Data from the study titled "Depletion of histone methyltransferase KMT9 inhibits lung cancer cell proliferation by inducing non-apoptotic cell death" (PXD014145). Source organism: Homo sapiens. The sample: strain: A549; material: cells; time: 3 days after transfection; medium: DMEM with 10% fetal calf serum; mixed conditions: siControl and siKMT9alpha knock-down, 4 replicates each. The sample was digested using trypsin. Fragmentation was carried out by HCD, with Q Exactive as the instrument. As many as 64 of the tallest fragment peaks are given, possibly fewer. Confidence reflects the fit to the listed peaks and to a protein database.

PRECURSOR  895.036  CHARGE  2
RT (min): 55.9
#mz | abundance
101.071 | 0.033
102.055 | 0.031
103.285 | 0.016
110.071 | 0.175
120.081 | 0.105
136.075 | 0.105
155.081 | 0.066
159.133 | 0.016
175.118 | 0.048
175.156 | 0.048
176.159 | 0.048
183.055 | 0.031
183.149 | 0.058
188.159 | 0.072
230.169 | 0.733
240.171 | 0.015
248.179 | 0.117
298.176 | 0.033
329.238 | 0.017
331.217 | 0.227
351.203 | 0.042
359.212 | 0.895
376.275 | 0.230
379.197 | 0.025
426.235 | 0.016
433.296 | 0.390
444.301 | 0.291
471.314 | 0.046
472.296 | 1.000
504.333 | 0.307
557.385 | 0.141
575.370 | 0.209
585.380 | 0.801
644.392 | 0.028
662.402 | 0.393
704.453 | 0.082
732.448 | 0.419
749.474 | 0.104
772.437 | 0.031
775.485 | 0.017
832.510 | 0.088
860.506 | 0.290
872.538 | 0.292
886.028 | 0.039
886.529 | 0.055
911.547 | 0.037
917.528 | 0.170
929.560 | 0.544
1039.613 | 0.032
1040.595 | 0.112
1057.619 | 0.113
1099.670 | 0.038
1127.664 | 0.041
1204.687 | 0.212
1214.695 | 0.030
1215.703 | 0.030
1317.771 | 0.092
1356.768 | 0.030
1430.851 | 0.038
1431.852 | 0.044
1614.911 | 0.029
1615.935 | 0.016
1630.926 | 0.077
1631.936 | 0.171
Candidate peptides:
1) (+229.16)-EIIFQGPISAAGK(+229.16) | very high, 99%
Modified residues: a TMT 6/10/11-plex tag on the N-terminus and a TMT 6/10/11-plex tag on K13
Formula: C77[13C]8H139N17[15N]2O22
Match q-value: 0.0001
From protein: Synemin (SYNM, O15061)
Position in protein: 1233-1245
Protein's organism: Homo sapiens
Neutral mass: 1788.057 Da
Interpreted peaks: 376.275 y1, 433.296 y2, 504.333 y3, 575.370 y4, 662.402 y5, 775.485 y6, 872.538 y7, 929.560 y8, 1057.619 y9, 1204.687 y10, 1317.771 y11, 1430.851 y12, 359.212 b1, 472.296 b2, 585.380 b3, 732.448 b4, 860.506 b5, 917.528 b6, 1127.664 b8, 1214.695 b9, 1356.768 b11, 644.392 y5-H2O, 911.547 y8-H2O, 1039.613 y9-H2O, 1040.595 y9-NH3, 331.217 a1, 444.301 a2, 557.385 a3, 704.453 a4, 832.510 a5, 1099.670 a8, 886.028 precursor-H2O++, 155.081 internal GP, 298.176 internal PIS, 101.071 imm(Q), 102.055 imm(E), 120.081 imm(F), 230.169 tag ion, 886.529 precursor-H2O++ iso1, 1215.703 b9 iso1, 1431.852 y12 iso1